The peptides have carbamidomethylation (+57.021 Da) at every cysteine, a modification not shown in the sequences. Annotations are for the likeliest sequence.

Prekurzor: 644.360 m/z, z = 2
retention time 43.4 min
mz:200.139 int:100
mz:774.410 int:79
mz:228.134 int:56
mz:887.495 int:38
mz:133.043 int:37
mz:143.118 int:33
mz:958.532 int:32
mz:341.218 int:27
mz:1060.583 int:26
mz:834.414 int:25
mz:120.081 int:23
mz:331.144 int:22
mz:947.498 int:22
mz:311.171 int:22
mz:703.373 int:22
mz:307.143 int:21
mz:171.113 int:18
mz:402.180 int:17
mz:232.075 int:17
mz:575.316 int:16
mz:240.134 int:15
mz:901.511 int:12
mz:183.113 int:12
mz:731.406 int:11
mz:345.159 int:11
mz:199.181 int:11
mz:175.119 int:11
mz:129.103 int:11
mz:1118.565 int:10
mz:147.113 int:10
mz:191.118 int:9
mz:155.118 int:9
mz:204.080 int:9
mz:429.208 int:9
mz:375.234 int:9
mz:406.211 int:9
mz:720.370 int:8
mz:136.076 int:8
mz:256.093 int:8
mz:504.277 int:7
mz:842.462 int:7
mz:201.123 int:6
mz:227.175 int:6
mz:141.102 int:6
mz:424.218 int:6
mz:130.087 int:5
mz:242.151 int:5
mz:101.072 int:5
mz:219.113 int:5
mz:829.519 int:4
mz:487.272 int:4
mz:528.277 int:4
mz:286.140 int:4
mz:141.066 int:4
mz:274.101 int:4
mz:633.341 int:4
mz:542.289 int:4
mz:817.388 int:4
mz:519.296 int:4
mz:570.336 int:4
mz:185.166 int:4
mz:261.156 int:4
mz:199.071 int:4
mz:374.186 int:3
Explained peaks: 147.113 [y1+ +K]; 307.143 [y2+ +C]; 406.211 [y3+ +V]; 519.296 [y4+ +L]; 633.341 [y5+ +N]; 720.370 [y6+ +S]; 834.414 [y7+ +N]; 947.498 [y8+ +I]; 1060.583 [y9+ +L]; 228.134 [b2+ +NI]; 341.218 [b3+ +L]; 129.103 [y1-H2O+]; 130.087 [y1-NH3+]; 817.388 [y7-NH3+]; 200.139 [a2+]; 429.208 [int. INSN]; 133.043 [immonium C(cam)]
Suggested sequence: NILINSNLVCK [99%]
Elemental formula: C55H98N16O17S; Monoisotopic mass: 1286.7017 Da; Intensity explained: 39%; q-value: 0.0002; Observed mass: 1286.705 Da; Residues whose order the peaks leave open: N1-I2
Another precursor seems to contribute: GLCAIAQAESLR, charge 2, m/z 644.84; its peaks: 171.113 [b2+]; 175.119 [y1+]; 331.144 [b3+]; 375.234 [y3+]; 402.180 [b4+]; 504.277 [y4+]; 575.316 [y5+]; 703.373 [y6+]; 774.410 [y7+]; 887.495 [y8+]; 958.532 [y9+]; 1118.565 [y10+]

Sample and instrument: The study covers Homo sapiens and Mus musculus. Recorded for this sample: strain: AsPC-1 (pancreatic cancer cell line); material: exosomes from cell culture supernatant; extract: sequential ultracentrifugation, tryptic digest. Proteins were digested with trypsin. How were the ions fragmented? By HCD.